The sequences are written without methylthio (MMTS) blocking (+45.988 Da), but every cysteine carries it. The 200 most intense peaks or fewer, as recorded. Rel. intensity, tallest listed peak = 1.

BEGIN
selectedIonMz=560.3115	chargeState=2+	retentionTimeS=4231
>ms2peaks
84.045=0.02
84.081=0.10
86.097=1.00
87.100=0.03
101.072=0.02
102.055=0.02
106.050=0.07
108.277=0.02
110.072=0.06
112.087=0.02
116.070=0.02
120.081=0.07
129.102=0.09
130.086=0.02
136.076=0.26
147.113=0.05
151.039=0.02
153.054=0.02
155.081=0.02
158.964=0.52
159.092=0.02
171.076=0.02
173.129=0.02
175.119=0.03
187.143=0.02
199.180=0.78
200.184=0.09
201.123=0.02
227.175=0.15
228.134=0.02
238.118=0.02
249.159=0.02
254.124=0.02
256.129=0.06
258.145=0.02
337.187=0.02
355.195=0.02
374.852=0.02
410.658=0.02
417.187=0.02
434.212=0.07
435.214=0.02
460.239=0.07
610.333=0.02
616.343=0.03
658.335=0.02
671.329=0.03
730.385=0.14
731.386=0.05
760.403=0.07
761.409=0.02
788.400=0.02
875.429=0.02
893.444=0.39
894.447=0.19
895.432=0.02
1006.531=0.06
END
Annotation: 86.10 [imm(L/I)], 87.10 [imm(L/I) 13C], 106.05 [y1], 112.09 [imm(R-17)], 136.08 [imm(Y)], 155.08 [internal PG], 173.13 [internal TV-28], 199.18 [a2], 200.18 [a2 13C], 201.12 [internal TV], 227.18 [b2], 238.12 [internal PGT-18], 256.13 [internal PGT], 258.15 [internal GTV], 355.20 [internal PGTV], 434.21 [internal YNR], 435.21 [internal YNR 13C], 460.24 [y5], 616.34 [y6], 730.39 [y7], 731.39 [y7 13C], 875.43 [y8-18], 893.44 [y8], 894.45 [y8 13C], 1006.53 [y9]
Proposed peptide: LLYNRPGTVS
Confidence: 0.99
Elemental formula: C50H82N14O15
Calculated mass: 1118.6084 Da
Precursor mass error: +0.0 ppm
Explained intensity: 71%
Source protein: Protein DEK (DEK, P35659)
Residues: 112-121
Organism: Homo sapiens
Measured neutral mass: 1118.608 Da
Peptide ends: one end was not made by the enzyme
Residues the ladder does not order: P6-V9

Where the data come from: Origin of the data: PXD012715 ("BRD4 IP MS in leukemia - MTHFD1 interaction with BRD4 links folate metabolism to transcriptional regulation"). Origin (species): Homo sapiens. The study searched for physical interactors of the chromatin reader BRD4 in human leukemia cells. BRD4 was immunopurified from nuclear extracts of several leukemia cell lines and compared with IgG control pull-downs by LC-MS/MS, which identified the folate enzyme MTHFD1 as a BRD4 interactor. Sample conditions: material: nuclear extract of leukemia cells; treatment: anti-BRD4 pull-down; extract: BRD4 immunopurification, on-bead digest. Protein cleavage by trypsin. Measured on Q Exactive (HCD).